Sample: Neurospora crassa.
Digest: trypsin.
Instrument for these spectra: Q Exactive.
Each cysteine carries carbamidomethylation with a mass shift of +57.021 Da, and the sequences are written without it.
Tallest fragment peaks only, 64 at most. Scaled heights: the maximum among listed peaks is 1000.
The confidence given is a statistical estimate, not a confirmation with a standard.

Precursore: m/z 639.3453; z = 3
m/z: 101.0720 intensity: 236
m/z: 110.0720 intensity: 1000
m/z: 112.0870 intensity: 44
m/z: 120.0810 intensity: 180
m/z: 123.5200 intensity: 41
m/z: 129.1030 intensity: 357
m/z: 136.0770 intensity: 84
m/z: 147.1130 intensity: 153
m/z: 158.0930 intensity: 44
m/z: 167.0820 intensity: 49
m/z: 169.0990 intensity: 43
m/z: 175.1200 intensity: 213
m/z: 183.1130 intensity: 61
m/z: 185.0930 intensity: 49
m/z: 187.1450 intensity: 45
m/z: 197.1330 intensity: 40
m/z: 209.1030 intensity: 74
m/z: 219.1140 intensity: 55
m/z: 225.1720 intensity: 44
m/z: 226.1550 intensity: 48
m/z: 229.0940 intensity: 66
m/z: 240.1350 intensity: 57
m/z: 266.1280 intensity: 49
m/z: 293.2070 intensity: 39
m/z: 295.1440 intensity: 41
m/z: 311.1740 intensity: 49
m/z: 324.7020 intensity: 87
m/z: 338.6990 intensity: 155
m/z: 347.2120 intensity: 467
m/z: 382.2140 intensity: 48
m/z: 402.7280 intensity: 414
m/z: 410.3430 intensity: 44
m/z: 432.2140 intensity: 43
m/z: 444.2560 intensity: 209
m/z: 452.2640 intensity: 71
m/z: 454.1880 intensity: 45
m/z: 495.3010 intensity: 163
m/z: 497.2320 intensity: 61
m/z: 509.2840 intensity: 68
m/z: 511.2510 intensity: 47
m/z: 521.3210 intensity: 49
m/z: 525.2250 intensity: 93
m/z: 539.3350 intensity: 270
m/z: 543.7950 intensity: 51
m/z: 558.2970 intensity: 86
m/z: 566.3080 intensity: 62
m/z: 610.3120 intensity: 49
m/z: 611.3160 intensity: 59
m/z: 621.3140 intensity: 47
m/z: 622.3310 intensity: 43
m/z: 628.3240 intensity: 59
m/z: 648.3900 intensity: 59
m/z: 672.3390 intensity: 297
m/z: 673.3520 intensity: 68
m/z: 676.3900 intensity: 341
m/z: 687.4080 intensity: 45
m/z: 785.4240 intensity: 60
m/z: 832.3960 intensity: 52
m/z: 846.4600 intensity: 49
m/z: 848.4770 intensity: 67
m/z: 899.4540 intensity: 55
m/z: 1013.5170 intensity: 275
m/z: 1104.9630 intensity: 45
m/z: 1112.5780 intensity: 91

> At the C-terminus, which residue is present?
R, arginine.

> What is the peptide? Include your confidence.
- RLPATHQVNNINNPTAR [99%]

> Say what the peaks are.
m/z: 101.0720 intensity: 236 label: imm Q
m/z: 110.0720 intensity: 1000 label: imm H
m/z: 112.0870 intensity: 44 label: imm R-17
m/z: 120.0810 intensity: 180 label: ?
m/z: 123.5200 intensity: 41 label: ?
m/z: 129.1030 intensity: 357 label: ?
m/z: 136.0770 intensity: 84 label: ?
m/z: 147.1130 intensity: 153 label: ?
m/z: 158.0930 intensity: 44 label: y1-17
m/z: 167.0820 intensity: 49 label: ?
m/z: 169.0990 intensity: 43 label: internal PA
m/z: 175.1200 intensity: 213 label: y1
m/z: 183.1130 intensity: 61 label: ?
m/z: 185.0930 intensity: 49 label: ?
m/z: 187.1450 intensity: 45 label: ?
m/z: 197.1330 intensity: 40 label: ?
m/z: 209.1030 intensity: 74 label: ?
m/z: 219.1140 intensity: 55 label: ?
m/z: 225.1720 intensity: 44 label: ?
m/z: 226.1550 intensity: 48 label: ?
m/z: 229.0940 intensity: 66 label: internal NN
m/z: 240.1350 intensity: 57 label: ?
m/z: 266.1280 intensity: 49 label: ?
m/z: 293.2070 intensity: 39 label: ?
m/z: 295.1440 intensity: 41 label: ?
m/z: 311.1740 intensity: 49 label: ?
m/z: 324.7020 intensity: 87 label: ?
m/z: 338.6990 intensity: 155 label: b6^2
m/z: 347.2120 intensity: 467 label: ?
m/z: 382.2140 intensity: 48 label: ?
m/z: 402.7280 intensity: 414 label: b7^2
m/z: 410.3430 intensity: 44 label: ?
m/z: 432.2140 intensity: 43 label: ?
m/z: 444.2560 intensity: 209 label: y4
m/z: 452.2640 intensity: 71 label: b8^2
m/z: 454.1880 intensity: 45 label: ?
m/z: 495.3010 intensity: 163 label: ?
m/z: 497.2320 intensity: 61 label: ?
m/z: 509.2840 intensity: 68 label: b9^2
m/z: 511.2510 intensity: 47 label: ?
m/z: 521.3210 intensity: 49 label: b5-18
m/z: 525.2250 intensity: 93 label: ?
m/z: 539.3350 intensity: 270 label: b5
m/z: 543.7950 intensity: 51 label: ?
m/z: 558.2970 intensity: 86 label: y5
m/z: 566.3080 intensity: 62 label: b10^2
m/z: 610.3120 intensity: 49 label: ?
m/z: 611.3160 intensity: 59 label: ?
m/z: 621.3140 intensity: 47 label: ?
m/z: 622.3310 intensity: 43 label: ?
m/z: 628.3240 intensity: 59 label: ?
m/z: 648.3900 intensity: 59 label: ?
m/z: 672.3390 intensity: 297 label: y6
m/z: 673.3520 intensity: 68 label: ?
m/z: 676.3900 intensity: 341 label: b6
m/z: 687.4080 intensity: 45 label: ?
m/z: 785.4240 intensity: 60 label: y7
m/z: 832.3960 intensity: 52 label: ?
m/z: 846.4600 intensity: 49 label: ?
m/z: 848.4770 intensity: 67 label: ?
m/z: 899.4540 intensity: 55 label: y8
m/z: 1013.5170 intensity: 275 label: y9
m/z: 1104.9630 intensity: 45 label: ?
m/z: 1112.5780 intensity: 91 label: y10

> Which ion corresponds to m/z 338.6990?
m/z 338.6990 corresponds to b6^2, i.e. the first 6 residues (RLPATH), charge 2+.